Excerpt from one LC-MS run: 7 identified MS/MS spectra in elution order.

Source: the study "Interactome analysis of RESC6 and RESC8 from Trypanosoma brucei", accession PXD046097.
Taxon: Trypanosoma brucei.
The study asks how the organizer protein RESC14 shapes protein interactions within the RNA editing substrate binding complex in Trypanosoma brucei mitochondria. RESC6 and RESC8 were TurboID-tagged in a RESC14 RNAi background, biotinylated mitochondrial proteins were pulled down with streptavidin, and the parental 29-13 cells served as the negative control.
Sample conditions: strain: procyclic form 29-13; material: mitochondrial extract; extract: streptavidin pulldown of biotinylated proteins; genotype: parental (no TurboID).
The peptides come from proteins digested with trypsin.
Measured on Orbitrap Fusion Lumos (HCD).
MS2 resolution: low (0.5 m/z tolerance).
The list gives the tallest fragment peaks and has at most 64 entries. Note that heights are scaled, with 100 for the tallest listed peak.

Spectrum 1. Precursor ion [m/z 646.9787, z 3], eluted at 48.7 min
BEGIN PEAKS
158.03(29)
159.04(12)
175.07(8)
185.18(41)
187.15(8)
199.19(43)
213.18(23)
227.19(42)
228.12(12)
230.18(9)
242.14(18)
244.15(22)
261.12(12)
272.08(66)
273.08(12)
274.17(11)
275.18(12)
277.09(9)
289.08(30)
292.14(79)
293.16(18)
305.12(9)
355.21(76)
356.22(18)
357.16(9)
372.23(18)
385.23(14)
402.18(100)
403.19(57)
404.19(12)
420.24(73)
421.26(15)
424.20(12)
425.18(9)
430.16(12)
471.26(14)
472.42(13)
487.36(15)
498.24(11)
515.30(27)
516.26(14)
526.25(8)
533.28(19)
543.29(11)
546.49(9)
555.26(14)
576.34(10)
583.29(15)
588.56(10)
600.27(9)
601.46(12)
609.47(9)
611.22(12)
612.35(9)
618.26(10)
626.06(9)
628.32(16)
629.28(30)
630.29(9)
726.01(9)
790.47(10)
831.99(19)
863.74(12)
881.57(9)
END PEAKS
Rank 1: IVM(ox)EETEFHLM(ox)LESAK
Match confidence: high, 90%
Other contenders: -
Precursor mass error: +1.5 ppm
Cleavages seen: 6 of 15
Order not fixed by the main ion series: I1-V2, M3-E4, T6-E7, H9-E13, S14-K16
Fragment assignments:
BEGIN PEAKS
158.03(29) (none)
159.04(12) (none)
175.07(8) (none)
185.18(41) (a(2))
187.15(8) (none)
199.19(43) (none)
213.18(23) (b(2))
227.19(42) (none)
228.12(12) (none)
230.18(9) (none)
242.14(18) (none)
244.15(22) (none)
261.12(12) (none)
272.08(66) (none)
273.08(12) (none)
274.17(11) (none)
275.18(12) (none)
277.09(9) (none)
289.08(30) (none)
292.14(79) (none)
293.16(18) (none)
305.12(9) (y(3))
355.21(76) (none)
356.22(18) (none)
357.16(9) (none)
372.23(18) (none)
385.23(14) (none)
402.18(100) (none)
403.19(57) (none)
404.19(12) (none)
420.24(73) (none)
421.26(15) (none)
424.20(12) (none)
425.18(9) (none)
430.16(12) (none)
471.26(14) (b(4)-H2O)
472.42(13) (none)
487.36(15) (none)
498.24(11) (b(8)++)
515.30(27) (none)
516.26(14) (none)
526.25(8) (none)
533.28(19) (none)
543.29(11) (none)
546.49(9) (y(9)++)
555.26(14) (none)
576.34(10) (none)
583.29(15) (none)
588.56(10) (none)
600.27(9) (b(5)-H2O)
601.46(12) (none)
609.47(9) (none)
611.22(12) (none)
612.35(9) (none)
618.26(10) (b(5))
626.06(9) (none)
628.32(16) (none)
629.28(30) (none)
630.29(9) (none)
726.01(9) (y(12)++)
790.47(10) (y(13)++ or y(7)-NH3)
831.99(19) (none)
863.74(12) (none)
881.57(9) (none)
END PEAKS

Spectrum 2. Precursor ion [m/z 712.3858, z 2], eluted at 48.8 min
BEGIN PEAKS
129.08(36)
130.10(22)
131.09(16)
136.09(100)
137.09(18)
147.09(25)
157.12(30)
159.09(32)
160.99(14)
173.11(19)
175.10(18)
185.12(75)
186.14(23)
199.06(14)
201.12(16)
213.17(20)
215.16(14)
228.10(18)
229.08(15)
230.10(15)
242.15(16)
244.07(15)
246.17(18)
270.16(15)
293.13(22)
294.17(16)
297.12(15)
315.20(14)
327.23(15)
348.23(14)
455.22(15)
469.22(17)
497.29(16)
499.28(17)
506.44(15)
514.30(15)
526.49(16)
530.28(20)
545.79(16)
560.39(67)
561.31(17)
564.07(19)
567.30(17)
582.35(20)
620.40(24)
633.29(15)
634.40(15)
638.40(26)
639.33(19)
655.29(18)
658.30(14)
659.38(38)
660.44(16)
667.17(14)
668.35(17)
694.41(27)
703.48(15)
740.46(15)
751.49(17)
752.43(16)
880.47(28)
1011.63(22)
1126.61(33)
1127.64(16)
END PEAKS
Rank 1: LALDMEIATYRK
Match confidence: very high, 99%
Other contenders: -
Precursor mass error: +2.1 ppm
Cleavages seen: 8 of 11
Order not fixed by the main ion series: L1-A2, T9-R11
Fragment assignments:
BEGIN PEAKS
129.08(36) (y(1)-H2O)
130.10(22) (none)
131.09(16) (none)
136.09(100) (imm(Y))
137.09(18) (none)
147.09(25) (y(1))
157.12(30) (a(2))
159.09(32) (none)
160.99(14) (none)
173.11(19) (none)
175.10(18) (none)
185.12(75) (b(2))
186.14(23) (none)
199.06(14) (none)
201.12(16) (none)
213.17(20) (none)
215.16(14) (none)
228.10(18) (none)
229.08(15) (none)
230.10(15) (none)
242.15(16) (none)
244.07(15) (none)
246.17(18) (none)
270.16(15) (a(3))
293.13(22) (none)
294.17(16) (none)
297.12(15) (none)
315.20(14) (none)
327.23(15) (none)
348.23(14) (none)
455.22(15) (none)
469.22(17) (none)
497.29(16) (none)
499.28(17) (none)
506.44(15) (y(8)++)
514.30(15) (none)
526.49(16) (none)
530.28(20) (none)
545.79(16) (none)
560.39(67) (none)
561.31(17) (none)
564.07(19) (none)
567.30(17) (y(4))
582.35(20) (none)
620.40(24) (y(5)-H2O or y(10)++)
633.29(15) (none)
634.40(15) (none)
638.40(26) (y(5))
639.33(19) (none)
655.29(18) (b(6)-H2O)
658.30(14) (none)
659.38(38) (none)
660.44(16) (none)
667.17(14) (none)
668.35(17) (none)
694.41(27) (none)
703.48(15) (precursor-H2O++)
740.46(15) (none)
751.49(17) (y(6))
752.43(16) (none)
880.47(28) (y(7))
1011.63(22) (y(8))
1126.61(33) (y(9))
1127.64(16) (y(9) isotope)
END PEAKS

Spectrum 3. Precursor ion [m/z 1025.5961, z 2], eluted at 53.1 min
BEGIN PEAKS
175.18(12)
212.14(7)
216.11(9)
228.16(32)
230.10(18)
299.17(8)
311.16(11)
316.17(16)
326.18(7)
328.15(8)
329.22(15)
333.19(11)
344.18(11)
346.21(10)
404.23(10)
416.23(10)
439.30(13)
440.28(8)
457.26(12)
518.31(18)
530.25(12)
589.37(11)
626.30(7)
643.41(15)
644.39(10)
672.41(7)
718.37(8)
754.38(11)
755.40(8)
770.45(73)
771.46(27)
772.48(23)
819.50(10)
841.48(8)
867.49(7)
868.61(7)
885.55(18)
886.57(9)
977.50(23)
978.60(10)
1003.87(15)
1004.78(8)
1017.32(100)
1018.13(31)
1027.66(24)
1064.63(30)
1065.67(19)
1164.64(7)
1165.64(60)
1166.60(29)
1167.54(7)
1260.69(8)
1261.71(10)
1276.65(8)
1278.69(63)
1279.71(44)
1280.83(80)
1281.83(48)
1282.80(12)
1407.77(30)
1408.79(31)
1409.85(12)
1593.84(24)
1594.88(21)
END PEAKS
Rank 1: RVIQTGDAPLILTGAAALNR
Match confidence: high, 90%
Other contenders: -
Precursor mass error: +4.0 ppm
Cleavages seen: 5 of 19
Order not fixed by the main ion series: R1-D7, P9-I11, L12-T13, G14-N19
Fragment assignments:
BEGIN PEAKS
175.18(12) (y(1))
212.14(7) (none)
216.11(9) (none)
228.16(32) (a(2))
230.10(18) (none)
299.17(8) (none)
311.16(11) (none)
316.17(16) (none)
326.18(7) (none)
328.15(8) (none)
329.22(15) (none)
333.19(11) (none)
344.18(11) (none)
346.21(10) (none)
404.23(10) (none)
416.23(10) (none)
439.30(13) (none)
440.28(8) (none)
457.26(12) (none)
518.31(18) (none)
530.25(12) (none)
589.37(11) (none)
626.30(7) (none)
643.41(15) (none)
644.39(10) (none)
672.41(7) (y(7))
718.37(8) (none)
754.38(11) (none)
755.40(8) (none)
770.45(73) (b(7))
771.46(27) (b(7) isotope)
772.48(23) (none)
819.50(10) (none)
841.48(8) (b(8))
867.49(7) (none)
868.61(7) (none)
885.55(18) (none)
886.57(9) (none)
977.50(23) (none)
978.60(10) (none)
1003.87(15) (none)
1004.78(8) (none)
1017.32(100) (none)
1018.13(31) (none)
1027.66(24) (none)
1064.63(30) (none)
1065.67(19) (none)
1164.64(7) (b(11))
1165.64(60) (none)
1166.60(29) (none)
1167.54(7) (none)
1260.69(8) (b(12)-NH3)
1261.71(10) (none)
1276.65(8) (none)
1278.69(63) (none)
1279.71(44) (none)
1280.83(80) (y(13))
1281.83(48) (y(13) isotope)
1282.80(12) (none)
1407.77(30) (none)
1408.79(31) (none)
1409.85(12) (none)
1593.84(24) (none)
1594.88(21) (none)
END PEAKS

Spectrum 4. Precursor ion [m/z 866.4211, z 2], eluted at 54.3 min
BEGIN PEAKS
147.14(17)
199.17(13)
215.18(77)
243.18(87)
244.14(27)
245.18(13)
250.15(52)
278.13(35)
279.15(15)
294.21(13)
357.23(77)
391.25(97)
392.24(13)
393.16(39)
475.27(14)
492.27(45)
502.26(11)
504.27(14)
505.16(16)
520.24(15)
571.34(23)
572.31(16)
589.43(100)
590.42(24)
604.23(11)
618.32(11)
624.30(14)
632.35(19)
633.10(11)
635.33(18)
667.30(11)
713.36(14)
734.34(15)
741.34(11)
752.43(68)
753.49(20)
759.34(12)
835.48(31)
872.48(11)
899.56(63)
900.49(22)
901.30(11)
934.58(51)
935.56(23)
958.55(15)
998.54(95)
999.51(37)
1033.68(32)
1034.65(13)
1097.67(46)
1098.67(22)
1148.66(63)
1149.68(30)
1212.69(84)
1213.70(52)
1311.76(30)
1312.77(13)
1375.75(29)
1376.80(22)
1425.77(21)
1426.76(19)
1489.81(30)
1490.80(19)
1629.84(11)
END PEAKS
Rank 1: LENYDVVM(ox)YPTPFK
Match confidence: very high, 99%
Other contenders: -
Precursor mass error: +2.9 ppm
Cleavages seen: 12 of 13
Order not fixed by the main ion series: L1-E2
Fragment assignments:
BEGIN PEAKS
147.14(17) (y(1))
199.17(13) (none)
215.18(77) (a(2))
243.18(87) (b(2))
244.14(27) (none)
245.18(13) (none)
250.15(52) (none)
278.13(35) (none)
279.15(15) (none)
294.21(13) (y(2))
357.23(77) (b(3))
391.25(97) (y(3))
392.24(13) (y(3) isotope)
393.16(39) (none)
475.27(14) (y(4)-NH3)
492.27(45) (y(4))
502.26(11) (b(4)-H2O)
504.27(14) (none)
505.16(16) (none)
520.24(15) (b(4))
571.34(23) (y(5)-H2O)
572.31(16) (none)
589.43(100) (y(5))
590.42(24) (y(5) isotope)
604.23(11) (none)
618.32(11) (b(5)-NH3)
624.30(14) (none)
632.35(19) (none)
633.10(11) (none)
635.33(18) (b(5))
667.30(11) (none)
713.36(14) (none)
734.34(15) (b(6))
741.34(11) (none)
752.43(68) (y(6))
753.49(20) (y(6) isotope)
759.34(12) (none)
835.48(31) (none)
872.48(11) (none)
899.56(63) (y(7))
900.49(22) (y(7) isotope)
901.30(11) (none)
934.58(51) (none)
935.56(23) (none)
958.55(15) (none)
998.54(95) (y(8))
999.51(37) (y(8) isotope)
1033.68(32) (none)
1034.65(13) (none)
1097.67(46) (y(9))
1098.67(22) (y(9) isotope)
1148.66(63) (none)
1149.68(30) (none)
1212.69(84) (y(10))
1213.70(52) (y(10) isotope)
1311.76(30) (none)
1312.77(13) (none)
1375.75(29) (y(11))
1376.80(22) (y(11) isotope)
1425.77(21) (none)
1426.76(19) (none)
1489.81(30) (y(12))
1490.80(19) (y(12) isotope)
1629.84(11) (none)
END PEAKS

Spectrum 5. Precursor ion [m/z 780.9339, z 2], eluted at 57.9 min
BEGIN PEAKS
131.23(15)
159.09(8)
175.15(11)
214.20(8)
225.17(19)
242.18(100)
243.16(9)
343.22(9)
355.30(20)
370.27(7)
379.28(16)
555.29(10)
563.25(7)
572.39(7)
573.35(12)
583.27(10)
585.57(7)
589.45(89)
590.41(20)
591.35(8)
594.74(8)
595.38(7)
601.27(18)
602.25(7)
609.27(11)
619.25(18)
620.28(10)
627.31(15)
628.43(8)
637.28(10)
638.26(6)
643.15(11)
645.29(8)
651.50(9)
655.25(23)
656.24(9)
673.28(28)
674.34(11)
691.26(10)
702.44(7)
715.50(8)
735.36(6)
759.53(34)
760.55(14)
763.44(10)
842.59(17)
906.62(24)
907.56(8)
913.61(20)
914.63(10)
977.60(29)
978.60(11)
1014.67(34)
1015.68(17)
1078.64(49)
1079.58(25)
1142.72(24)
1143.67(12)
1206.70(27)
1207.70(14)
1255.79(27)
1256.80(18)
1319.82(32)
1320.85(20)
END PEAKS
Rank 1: LQLQTAM(ox)GLPLGFR
Match confidence: very high, 99%
Other contenders: -
Precursor mass error: +2.5 ppm
Cleavages seen: 10 of 13
Order not fixed by the main ion series: L1-Q2, P10-L11, G12-F13
Fragment assignments:
BEGIN PEAKS
131.23(15) (none)
159.09(8) (none)
175.15(11) (y(1))
214.20(8) (a(2))
225.17(19) (b(2)-NH3)
242.18(100) (b(2))
243.16(9) (none)
343.22(9) (none)
355.30(20) (b(3))
370.27(7) (none)
379.28(16) (y(3))
555.29(10) (none)
563.25(7) (none)
572.39(7) (y(5)-NH3)
573.35(12) (none)
583.27(10) (none)
585.57(7) (none)
589.45(89) (y(5))
590.41(20) (y(5) isotope)
591.35(8) (none)
594.74(8) (none)
595.38(7) (none)
601.27(18) (none)
602.25(7) (none)
609.27(11) (none)
619.25(18) (none)
620.28(10) (none)
627.31(15) (none)
628.43(8) (none)
637.28(10) (none)
638.26(6) (none)
643.15(11) (none)
645.29(8) (none)
651.50(9) (none)
655.25(23) (none)
656.24(9) (none)
673.28(28) (none)
674.34(11) (none)
691.26(10) (none)
702.44(7) (y(6))
715.50(8) (y(13)-H2O++)
735.36(6) (none)
759.53(34) (y(7))
760.55(14) (y(7) isotope)
763.44(10) (none)
842.59(17) (none)
906.62(24) (y(8))
907.56(8) (y(8) isotope)
913.61(20) (none)
914.63(10) (none)
977.60(29) (y(9))
978.60(11) (y(9) isotope)
1014.67(34) (none)
1015.68(17) (none)
1078.64(49) (y(10))
1079.58(25) (y(10) isotope)
1142.72(24) (none)
1143.67(12) (none)
1206.70(27) (y(11))
1207.70(14) (y(11) isotope)
1255.79(27) (none)
1256.80(18) (none)
1319.82(32) (y(12))
1320.85(20) (y(12) isotope)
END PEAKS

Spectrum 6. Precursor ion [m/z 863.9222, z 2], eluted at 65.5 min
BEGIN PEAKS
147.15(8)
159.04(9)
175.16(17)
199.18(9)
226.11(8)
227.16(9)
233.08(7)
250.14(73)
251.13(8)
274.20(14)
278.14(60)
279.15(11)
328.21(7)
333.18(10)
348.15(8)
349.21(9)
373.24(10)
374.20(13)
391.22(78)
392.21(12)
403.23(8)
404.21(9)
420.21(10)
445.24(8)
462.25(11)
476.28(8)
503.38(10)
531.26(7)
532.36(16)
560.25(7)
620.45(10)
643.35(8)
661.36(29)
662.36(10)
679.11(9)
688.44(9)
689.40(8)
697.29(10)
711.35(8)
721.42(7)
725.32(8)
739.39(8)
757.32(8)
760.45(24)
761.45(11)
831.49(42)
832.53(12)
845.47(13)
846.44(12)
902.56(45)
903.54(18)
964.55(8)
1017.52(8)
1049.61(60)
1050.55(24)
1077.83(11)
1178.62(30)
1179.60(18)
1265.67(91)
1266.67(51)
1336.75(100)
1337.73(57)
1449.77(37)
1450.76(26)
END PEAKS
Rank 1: NYLASEFAAVEEEVR
Match confidence: very high, 99%
Other contenders: -
Precursor mass error: +5.1 ppm
Cleavages seen: 12 of 14
Order not fixed by the main ion series: N1-Y2, V10-E11
Fragment assignments:
BEGIN PEAKS
147.15(8) (none)
159.04(9) (none)
175.16(17) (y(1))
199.18(9) (none)
226.11(8) (none)
227.16(9) (none)
233.08(7) (none)
250.14(73) (a(2))
251.13(8) (none)
274.20(14) (y(2))
278.14(60) (b(2))
279.15(11) (none)
328.21(7) (none)
333.18(10) (none)
348.15(8) (none)
349.21(9) (none)
373.24(10) (b(3)-H2O)
374.20(13) (b(3)-NH3)
391.22(78) (b(3))
392.21(12) (b(3) isotope)
403.23(8) (y(3))
404.21(9) (none)
420.21(10) (none)
445.24(8) (b(4)-NH3)
462.25(11) (b(4))
476.28(8) (none)
503.38(10) (none)
531.26(7) (b(5)-H2O)
532.36(16) (y(4))
560.25(7) (none)
620.45(10) (none)
643.35(8) (y(5)-H2O)
661.36(29) (y(5) or b(6)-NH3)
662.36(10) (none)
679.11(9) (none)
688.44(9) (none)
689.40(8) (none)
697.29(10) (none)
711.35(8) (none)
721.42(7) (none)
725.32(8) (none)
739.39(8) (none)
757.32(8) (none)
760.45(24) (y(6))
761.45(11) (y(6) isotope)
831.49(42) (y(7))
832.53(12) (y(7) isotope)
845.47(13) (none)
846.44(12) (none)
902.56(45) (y(8))
903.54(18) (y(8) isotope)
964.55(8) (none)
1017.52(8) (none)
1049.61(60) (y(9))
1050.55(24) (y(9) isotope)
1077.83(11) (none)
1178.62(30) (y(10))
1179.60(18) (y(10) isotope)
1265.67(91) (y(11))
1266.67(51) (y(11) isotope)
1336.75(100) (y(12))
1337.73(57) (y(12) isotope)
1449.77(37) (y(13))
1450.76(26) (y(13) isotope)
END PEAKS

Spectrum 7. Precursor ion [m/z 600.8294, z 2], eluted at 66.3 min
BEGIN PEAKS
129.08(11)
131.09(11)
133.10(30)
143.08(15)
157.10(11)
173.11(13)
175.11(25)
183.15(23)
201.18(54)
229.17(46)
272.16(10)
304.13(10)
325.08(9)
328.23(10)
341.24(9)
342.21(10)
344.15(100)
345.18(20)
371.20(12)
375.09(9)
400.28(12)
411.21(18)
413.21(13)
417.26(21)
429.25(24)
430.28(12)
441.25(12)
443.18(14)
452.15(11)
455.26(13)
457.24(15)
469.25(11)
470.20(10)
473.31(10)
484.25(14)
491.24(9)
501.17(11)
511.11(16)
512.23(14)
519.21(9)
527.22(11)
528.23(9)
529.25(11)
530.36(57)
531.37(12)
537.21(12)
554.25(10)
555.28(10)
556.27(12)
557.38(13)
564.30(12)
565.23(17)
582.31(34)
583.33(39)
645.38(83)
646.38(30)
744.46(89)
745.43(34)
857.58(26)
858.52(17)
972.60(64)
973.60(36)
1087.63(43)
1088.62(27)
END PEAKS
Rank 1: LDDLVDLLER
Match confidence: very high, 99%
Other contenders: -
Precursor mass error: +3.7 ppm
Cleavages seen: 9 of 9
Order not fixed by the main ion series: none
Fragment assignments:
BEGIN PEAKS
129.08(11) (none)
131.09(11) (none)
133.10(30) (none)
143.08(15) (none)
157.10(11) (y(1)-H2O)
173.11(13) (none)
175.11(25) (y(1))
183.15(23) (none)
201.18(54) (a(2))
229.17(46) (b(2))
272.16(10) (none)
304.13(10) (y(2))
325.08(9) (none)
328.23(10) (none)
341.24(9) (none)
342.21(10) (none)
344.15(100) (b(3))
345.18(20) (none)
371.20(12) (none)
375.09(9) (none)
400.28(12) (y(3)-NH3)
411.21(18) (none)
413.21(13) (none)
417.26(21) (y(3))
429.25(24) (a(4) or y(7)++)
430.28(12) (none)
441.25(12) (none)
443.18(14) (none)
452.15(11) (none)
455.26(13) (none)
457.24(15) (b(4))
469.25(11) (none)
470.20(10) (none)
473.31(10) (none)
484.25(14) (none)
491.24(9) (none)
501.17(11) (none)
511.11(16) (none)
512.23(14) (none)
519.21(9) (none)
527.22(11) (none)
528.23(9) (none)
529.25(11) (none)
530.36(57) (y(4))
531.37(12) (y(4) isotope)
537.21(12) (none)
554.25(10) (none)
555.28(10) (none)
556.27(12) (b(5))
557.38(13) (none)
564.30(12) (none)
565.23(17) (none)
582.31(34) (none)
583.33(39) (none)
645.38(83) (y(5))
646.38(30) (y(5) isotope)
744.46(89) (y(6))
745.43(34) (y(6) isotope)
857.58(26) (y(7))
858.52(17) (y(7) isotope)
972.60(64) (y(8))
973.60(36) (y(8) isotope)
1087.63(43) (y(9))
1088.62(27) (y(9) isotope)
END PEAKS